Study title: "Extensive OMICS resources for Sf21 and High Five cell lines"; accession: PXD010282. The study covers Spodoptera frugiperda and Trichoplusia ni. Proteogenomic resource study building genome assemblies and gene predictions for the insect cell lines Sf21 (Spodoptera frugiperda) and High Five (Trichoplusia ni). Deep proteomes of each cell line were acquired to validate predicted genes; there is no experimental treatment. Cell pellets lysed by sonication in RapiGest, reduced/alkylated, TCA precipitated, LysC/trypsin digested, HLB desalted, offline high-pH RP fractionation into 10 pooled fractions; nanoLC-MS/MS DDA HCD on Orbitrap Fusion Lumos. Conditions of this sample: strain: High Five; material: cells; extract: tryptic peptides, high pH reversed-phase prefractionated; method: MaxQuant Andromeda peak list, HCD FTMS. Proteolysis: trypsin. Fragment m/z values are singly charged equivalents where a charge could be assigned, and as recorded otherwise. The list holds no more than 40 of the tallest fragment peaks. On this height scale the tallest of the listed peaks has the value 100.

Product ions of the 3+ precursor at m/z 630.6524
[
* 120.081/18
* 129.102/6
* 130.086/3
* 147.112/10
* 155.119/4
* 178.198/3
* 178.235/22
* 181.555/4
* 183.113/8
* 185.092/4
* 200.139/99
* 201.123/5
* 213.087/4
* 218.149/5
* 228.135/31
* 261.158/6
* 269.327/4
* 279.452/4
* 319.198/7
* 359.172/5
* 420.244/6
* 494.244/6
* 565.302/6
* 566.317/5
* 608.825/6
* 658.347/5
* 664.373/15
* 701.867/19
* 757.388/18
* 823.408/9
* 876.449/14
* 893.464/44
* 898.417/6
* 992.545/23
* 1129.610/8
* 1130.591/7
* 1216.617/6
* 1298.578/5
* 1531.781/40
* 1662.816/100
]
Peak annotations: y1 (147.112), y2 (218.149), y3 (319.198), y4 (420.244), y6 (664.373), y8 (893.464), y9 (992.545), y10 (1129.610), y10^2+ (565.302), y11 (1216.617), y11^2+ (608.825), y12^2+ (658.347), y13^2+ (701.867), y14 (1531.781), y15 (1662.816), b2 (228.135), b3 (359.172), b8 (898.417), y1-H2O (129.102), y1-NH3 (130.086), y2-NH3 (201.123), y8-NH3 (876.449), y14-H2O^2+ (757.388), y15-NH3^2+ (823.408), a2 (200.139), imm. F (120.081)
Putative peptide: NLMESVSHVQTPFTTAK
Certainty: 0.99
Other candidates: n/a
Elemental formula: C82H132N22O27S; Calculated monoisotopic mass: 1888.9353 Da; Cleavages seen: 13 of 16; Observed mass: 1888.935 Da